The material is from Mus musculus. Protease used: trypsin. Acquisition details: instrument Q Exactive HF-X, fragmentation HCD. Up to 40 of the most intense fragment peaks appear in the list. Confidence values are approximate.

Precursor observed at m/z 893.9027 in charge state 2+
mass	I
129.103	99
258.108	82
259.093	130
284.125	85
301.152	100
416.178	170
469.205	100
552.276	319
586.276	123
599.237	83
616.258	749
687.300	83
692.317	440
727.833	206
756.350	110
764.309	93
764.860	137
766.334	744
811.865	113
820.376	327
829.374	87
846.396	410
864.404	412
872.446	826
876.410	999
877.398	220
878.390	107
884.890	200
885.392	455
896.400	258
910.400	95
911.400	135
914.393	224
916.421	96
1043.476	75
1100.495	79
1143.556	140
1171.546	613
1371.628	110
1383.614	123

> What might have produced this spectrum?
KGDDQNRQTGAPDAGQE (very high, 99%)

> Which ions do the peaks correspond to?
| m/z | ion |
|---|---|
| 616.258 | y(6) |
| 1171.546 | b(11) |
| 885.392 | parent-NH3++ |
| 692.317 | b(13)++ |
| 820.376 | b(16)++ |
| 727.833 | b(14)++ |
| 884.890 | parent-H2O++ |
| 416.178 | b(4) |
| 1143.556 | a(11) |
| 259.093 | y(2)-NH3 |
| 586.276 | b(11)++ |
| 1383.614 | b(13) |
| 811.865 | b(16)-NH3++ |
| 1371.628 | y(13) |
| 756.350 | b(15)++ |
| 469.205 | internal PDAGQ |
| 301.152 | b(3) |
| 284.125 | b(3)-NH3 |
| 599.237 | y(6)-NH3 |
| 687.300 | y(7) |
| 258.108 | y(2)-H2O |
| 1043.476 | b(9) |

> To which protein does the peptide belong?
T-complex protein 1 subunit gamma (Cct3, P80318), residues 529 to 545.

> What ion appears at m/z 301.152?
m/z 301.152 = b(3); the first 3 residues (KGD), charge 1+.